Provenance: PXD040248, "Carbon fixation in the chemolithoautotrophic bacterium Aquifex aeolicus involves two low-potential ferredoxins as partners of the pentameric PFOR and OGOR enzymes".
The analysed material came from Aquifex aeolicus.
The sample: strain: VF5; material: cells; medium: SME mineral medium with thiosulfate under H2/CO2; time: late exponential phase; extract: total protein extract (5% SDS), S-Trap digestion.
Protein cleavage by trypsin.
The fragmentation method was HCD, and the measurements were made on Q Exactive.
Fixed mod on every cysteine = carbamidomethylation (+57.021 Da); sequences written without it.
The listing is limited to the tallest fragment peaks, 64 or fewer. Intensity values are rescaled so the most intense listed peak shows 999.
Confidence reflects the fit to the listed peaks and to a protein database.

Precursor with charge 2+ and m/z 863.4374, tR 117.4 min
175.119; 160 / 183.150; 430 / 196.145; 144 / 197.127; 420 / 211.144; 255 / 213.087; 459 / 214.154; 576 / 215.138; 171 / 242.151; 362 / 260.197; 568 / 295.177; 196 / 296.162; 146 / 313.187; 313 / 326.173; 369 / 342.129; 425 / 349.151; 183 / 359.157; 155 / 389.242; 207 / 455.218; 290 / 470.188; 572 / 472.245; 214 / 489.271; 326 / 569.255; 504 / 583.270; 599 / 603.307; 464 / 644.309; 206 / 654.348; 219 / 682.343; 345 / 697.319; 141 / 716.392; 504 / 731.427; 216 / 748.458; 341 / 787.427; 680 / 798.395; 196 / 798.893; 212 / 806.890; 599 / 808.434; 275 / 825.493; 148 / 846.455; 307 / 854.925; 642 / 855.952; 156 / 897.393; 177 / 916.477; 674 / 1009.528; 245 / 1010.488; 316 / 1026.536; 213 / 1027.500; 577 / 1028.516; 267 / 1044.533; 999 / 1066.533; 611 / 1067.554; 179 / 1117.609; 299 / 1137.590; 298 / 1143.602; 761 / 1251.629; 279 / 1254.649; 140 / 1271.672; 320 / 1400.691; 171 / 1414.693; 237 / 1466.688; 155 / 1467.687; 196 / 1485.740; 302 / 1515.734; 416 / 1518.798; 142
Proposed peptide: LPDEQVQEALNNDLK
ID confidence: near certain
Theoretical neutral mass: 1724.8581 Da | Precursor mass error: +1.2 ppm | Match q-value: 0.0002 | Protein's organism: Aquifex aeolicus | Specificity: one end was not made by the enzyme
Annotation:
175.119; 160 "none" / 183.150; 430 "a2" / 196.145; 144 "none" / 197.127; 420 "none" / 211.144; 255 "b2" / 213.087; 459 "internal PD" / 214.154; 576 "none" / 215.138; 171 "none" / 242.151; 362 "none" / 260.197; 568 "y2" / 295.177; 196 "none" / 296.162; 146 "none" / 313.187; 313 "none" / 326.173; 369 "b3" / 342.129; 425 "internal PDE" / 349.151; 183 "none" / 359.157; 155 "none" / 389.242; 207 "none" / 455.218; 290 "b4" / 470.188; 572 "internal PDEQ" / 472.245; 214 "y4-NH3" / 489.271; 326 "y4" / 569.255; 504 "internal PDEQV" / 583.270; 599 "b5" / 603.307; 464 "y5" / 644.309; 206 "none" / 654.348; 219 "a6" / 682.343; 345 "b6" / 697.319; 141 "internal PDEQVQ" / 716.392; 504 "y6" / 731.427; 216 "none" / 748.458; 341 "none" / 787.427; 680 "y7" / 798.395; 196 "y14-NH3++" / 798.893; 212 "y14-NH3++ 13C" / 806.890; 599 "y14++" / 808.434; 275 "none" / 825.493; 148 "none" / 846.455; 307 "none" / 854.925; 642 "p-NH3++" / 855.952; 156 "none" / 897.393; 177 "none" / 916.477; 674 "y8" / 1009.528; 245 "none" / 1010.488; 316 "b9" / 1026.536; 213 "y9-H2O" / 1027.500; 577 "y9-NH3" / 1028.516; 267 "none" / 1044.533; 999 "y9" / 1066.533; 611 "none" / 1067.554; 179 "none" / 1117.609; 299 "none" / 1137.590; 298 "none" / 1143.602; 761 "y10" / 1251.629; 279 "none" / 1254.649; 140 "y11-NH3" / 1271.672; 320 "y11" / 1400.691; 171 "y12" / 1414.693; 237 "none" / 1466.688; 155 "b13" / 1467.687; 196 "b13 13C" / 1485.740; 302 "none" / 1515.734; 416 "y13" / 1518.798; 142 "none"